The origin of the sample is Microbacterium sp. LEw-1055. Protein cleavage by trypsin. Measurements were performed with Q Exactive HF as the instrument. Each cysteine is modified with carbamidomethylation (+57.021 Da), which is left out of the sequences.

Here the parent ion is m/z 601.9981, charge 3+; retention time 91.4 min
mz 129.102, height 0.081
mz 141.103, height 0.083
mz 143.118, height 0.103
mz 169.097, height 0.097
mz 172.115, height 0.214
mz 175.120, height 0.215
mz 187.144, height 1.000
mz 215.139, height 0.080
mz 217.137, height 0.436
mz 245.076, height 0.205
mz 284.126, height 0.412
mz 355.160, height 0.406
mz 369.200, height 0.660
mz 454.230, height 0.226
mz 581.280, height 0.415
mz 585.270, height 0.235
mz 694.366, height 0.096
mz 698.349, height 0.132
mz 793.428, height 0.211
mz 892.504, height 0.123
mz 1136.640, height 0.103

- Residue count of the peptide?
  Number of residues: 17.

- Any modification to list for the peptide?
  Nope.

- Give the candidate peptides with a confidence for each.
  TLPADAVMIVVLPDHGR (very strong)

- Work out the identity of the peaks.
  141.103 int(PA-CO), 169.097 int(PA), 175.120 y1, 187.144 a2, 215.139 b2, 284.126 int(PAD), 355.160 int(PADA), 369.200 y3, 454.230 int(PADAV), 581.280 y5, 585.270 int(PADAVM), 694.366 y6, 793.428 y7, 892.504 y8, 1136.640 y10

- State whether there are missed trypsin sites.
  The peptide contains none.